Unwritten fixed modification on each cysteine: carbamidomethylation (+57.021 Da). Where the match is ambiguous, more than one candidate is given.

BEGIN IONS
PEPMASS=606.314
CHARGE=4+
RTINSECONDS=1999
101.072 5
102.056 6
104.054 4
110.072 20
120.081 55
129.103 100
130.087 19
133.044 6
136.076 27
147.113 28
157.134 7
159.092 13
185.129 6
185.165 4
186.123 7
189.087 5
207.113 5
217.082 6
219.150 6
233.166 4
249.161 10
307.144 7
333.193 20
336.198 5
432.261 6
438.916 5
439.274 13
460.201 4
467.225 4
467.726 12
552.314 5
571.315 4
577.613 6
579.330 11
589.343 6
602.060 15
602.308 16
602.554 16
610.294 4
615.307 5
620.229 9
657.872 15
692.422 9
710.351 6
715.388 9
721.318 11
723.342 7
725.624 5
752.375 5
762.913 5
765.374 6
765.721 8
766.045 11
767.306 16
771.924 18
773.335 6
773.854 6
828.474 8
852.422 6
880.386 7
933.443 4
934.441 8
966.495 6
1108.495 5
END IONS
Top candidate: KSEDCFILDHGKDGKIFVWK - 0.99
Chemical formula: C111H168N28O31S
Protein: Gelsolin (GSN, P06396)
Location: 327-346
Observed mass: 2421.227 Da
Order taken from the database: S2-D4, G11-D13, G14-K15
Fragment annotation: 147.113 = y1 +K, 333.193 = y2 +W, 432.261 = y3 +V, 579.330 = y4 +F, 692.422 = y5 +I, 439.274 = y7^2 +GK, 589.343 = y10^2 +GKD, 657.872 = y11^2 +H, 438.916 = y11^3, 715.388 = y12^2 +D, 771.924 = y13^2 +L, 828.474 = y14^2 +I, 765.374 = y19^3, 460.201 = b4, 620.229 = b5 +C, 767.306 = b6 +F, 880.386 = b7 +I, 1108.495 = b9 +LD, 577.613 = b15^3, 615.307 = b16^3 +I, 129.103 = y1-18, 130.087 = y1-17, 552.314 = y9-17^2, 762.913 = y13-18^2, 602.060 = precursor-17^4, 186.123 = internal GK, 189.087 = internal SE-28, 217.082 = internal SE, 102.056 = imm. E, 110.072 = imm. H, 120.081 = imm. F, 133.044 = imm. C(cam), 159.092 = imm. W, 602.308 = precursor-17^4 13C, 602.554 = precursor-17^4 13C2

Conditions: The sample was taken from Homo sapiens. Experimental condition: strain: HUVEC; material: endothelial cell lysate immunoprecipitate; treatment: VEGF; time: 60 min; extract: control IP (mouse IgG); method: nanoLC-MS/MS Q Exactive, label-free DDA. Method used for fragmentation: HCD.